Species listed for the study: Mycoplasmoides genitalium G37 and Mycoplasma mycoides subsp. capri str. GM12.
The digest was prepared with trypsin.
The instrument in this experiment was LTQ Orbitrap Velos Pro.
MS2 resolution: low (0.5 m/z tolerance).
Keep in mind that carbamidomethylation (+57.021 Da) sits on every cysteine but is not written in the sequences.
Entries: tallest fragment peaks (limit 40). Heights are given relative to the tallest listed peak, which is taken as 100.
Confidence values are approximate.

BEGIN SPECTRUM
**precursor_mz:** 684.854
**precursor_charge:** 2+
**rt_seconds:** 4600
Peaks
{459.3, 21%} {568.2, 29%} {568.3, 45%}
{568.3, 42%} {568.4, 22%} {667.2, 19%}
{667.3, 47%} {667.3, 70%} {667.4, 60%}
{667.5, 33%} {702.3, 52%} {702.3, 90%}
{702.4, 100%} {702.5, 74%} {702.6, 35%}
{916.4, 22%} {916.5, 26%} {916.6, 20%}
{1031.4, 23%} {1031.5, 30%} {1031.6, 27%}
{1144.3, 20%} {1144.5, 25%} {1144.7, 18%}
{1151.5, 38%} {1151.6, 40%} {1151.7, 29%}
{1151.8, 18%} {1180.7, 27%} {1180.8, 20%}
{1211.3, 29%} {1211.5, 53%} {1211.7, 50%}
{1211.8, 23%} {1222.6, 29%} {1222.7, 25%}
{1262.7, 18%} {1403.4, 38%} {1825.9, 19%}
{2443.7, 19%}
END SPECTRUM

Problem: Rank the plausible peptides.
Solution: [-17.0265]-QLIDDVDQQIAK (0.99)

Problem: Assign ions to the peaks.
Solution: 702.4: y6; 667.3: b6; 568.3: b5; 1151.6: b10; 1031.5: y9; 1222.6: b11; 916.5: y8; 1144.5: y10; 459.3: y4

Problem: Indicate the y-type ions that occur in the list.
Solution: y4, y6, y8, y9 and y10.

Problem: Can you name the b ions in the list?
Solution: b5, b6, b10 and b11.

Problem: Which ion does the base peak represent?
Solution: That's y6 at m/z 702.4, in other words the last 6 residues (DQQIAK), charge 1+.

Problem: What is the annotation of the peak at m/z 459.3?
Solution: m/z: 459.3 | Ion: y4 | Description: the last 4 residues (QIAK), charge 1+